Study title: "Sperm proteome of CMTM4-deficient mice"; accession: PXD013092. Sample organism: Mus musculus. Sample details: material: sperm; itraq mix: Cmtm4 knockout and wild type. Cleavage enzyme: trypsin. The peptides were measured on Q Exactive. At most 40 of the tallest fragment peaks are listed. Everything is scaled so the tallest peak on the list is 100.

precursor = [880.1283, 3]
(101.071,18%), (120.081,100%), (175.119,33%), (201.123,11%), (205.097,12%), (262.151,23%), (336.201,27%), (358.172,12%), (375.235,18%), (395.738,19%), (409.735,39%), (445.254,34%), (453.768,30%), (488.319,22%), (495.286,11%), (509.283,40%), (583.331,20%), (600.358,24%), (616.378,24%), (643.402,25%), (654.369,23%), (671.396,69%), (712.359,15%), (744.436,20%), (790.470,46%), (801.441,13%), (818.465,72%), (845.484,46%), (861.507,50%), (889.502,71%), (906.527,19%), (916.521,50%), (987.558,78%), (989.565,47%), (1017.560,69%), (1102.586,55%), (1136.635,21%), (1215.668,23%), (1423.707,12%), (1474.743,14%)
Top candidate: [iTRAQ4plex]-REVAAFAQFGSDLDAATQQLLSR (confidence 0.99)
PTMs: an iTRAQ 4-plex tag on the N-terminus
Elemental formula: C112[13C]3H184N33[15N]O37
Theoretical neutral mass: 2637.3633 Da
Mass error: -0.1 ppm
Bond coverage: 17 of 22
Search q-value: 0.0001
Specificity: one end was not made by the enzyme
Assigned peaks:
Imm-Q 101.071
Imm-F 120.081
y1+ 175.119
int(LS) 201.123
int(FG) 205.097
y2+ 262.151
b5++ 336.201
int(TQQ) 358.172
y3+ 375.235
b6++ 409.735
b7++ 445.254
y4+ 488.319
b8++ 509.283
b4-NH3+ 583.331
b4+ 600.358
y5+ 616.378
a5+ 643.402
b5-NH3+ 654.369
b5+ 671.396
b12++ 712.359
y6+ 744.436
a6+ 790.470
b6-NH3+ 801.441
b6+ 818.465
y7+ 845.484
a7+ 861.507
b7+ 889.502
y8+ 916.521
y9+ 987.558
a8+ 989.565
b8+ 1017.560
y10+ 1102.586
y11+ 1215.668
b12+ 1423.707
y14+ 1474.743